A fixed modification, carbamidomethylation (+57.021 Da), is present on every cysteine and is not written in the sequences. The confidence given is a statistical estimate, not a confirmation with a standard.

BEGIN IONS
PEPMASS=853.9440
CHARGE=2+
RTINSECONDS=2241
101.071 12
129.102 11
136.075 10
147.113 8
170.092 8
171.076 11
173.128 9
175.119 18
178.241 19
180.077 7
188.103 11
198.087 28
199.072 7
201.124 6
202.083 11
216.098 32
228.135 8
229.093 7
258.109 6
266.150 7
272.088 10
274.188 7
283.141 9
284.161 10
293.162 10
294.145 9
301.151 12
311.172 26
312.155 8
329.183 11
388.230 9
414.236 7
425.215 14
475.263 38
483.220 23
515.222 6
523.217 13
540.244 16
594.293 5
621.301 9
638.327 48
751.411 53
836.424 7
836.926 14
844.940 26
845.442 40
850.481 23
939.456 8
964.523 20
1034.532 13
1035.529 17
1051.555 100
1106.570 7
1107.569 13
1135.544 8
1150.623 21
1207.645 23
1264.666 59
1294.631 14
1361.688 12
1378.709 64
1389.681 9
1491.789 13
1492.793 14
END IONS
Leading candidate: QSINGGVSNVLYSNVR (prob. 99%)
Formula: C72H119N23O25; Calculated mass: 1705.8747 Da; Precursor mass error: -0.8 ppm; Matched intensity: 79%; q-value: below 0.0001; Precursor neutral mass: 1705.873 Da
Matched peaks: 175.119: y(1), 274.188: y(2), 388.230: y(3), 475.263: y(4), 638.327: y(5), 751.411: y(6), 850.481: y(7), 964.523: y(8), 1051.555: y(9), 1150.623: y(10), 1207.645: y(11), 1264.666: y(12), 1378.709: y(13), 1491.789: y(14), 216.098: b(2), 329.183: b(3), 621.301: y(5)-NH3, 1034.532: y(9)-NH3, 1361.688: y(13)-NH3, 198.087: b(2)-H2O, 199.072: b(2)-NH3, 311.172: b(3)-H2O, 312.155: b(3)-NH3, 425.215: b(4)-H2O, 483.220: b(5)-NH3, 540.244: b(6)-NH3, 939.456: b(10)-NH3, 101.071: a(1), 188.103: a(2), 844.940: parent-H2O²⁺, 173.128: int. SI-CO, 201.124: int. SI, 202.083: int. SN, 228.135: int. IN, 229.093: int. NGG, 283.141: int. VSN-H2O, 301.151: int. VSN, 414.236: int. SNVL, 136.075: Imm-Y, 845.442: parent-H2O²⁺ isotope, 1492.793: y(14) isotope

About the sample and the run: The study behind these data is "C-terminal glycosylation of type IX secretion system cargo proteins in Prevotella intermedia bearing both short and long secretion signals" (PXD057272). Organism(s): Prevotella intermedia ATCC 25611 = DSM 20706. Sample details: strain: ATCC 25611; medium: brain-heart infusion and tryptic soy broth with hemin, vitamin K and cysteine; time: 24 h growth. Protease for the digest: trypsin. Acquisition instrument: Orbitrap Fusion Lumos.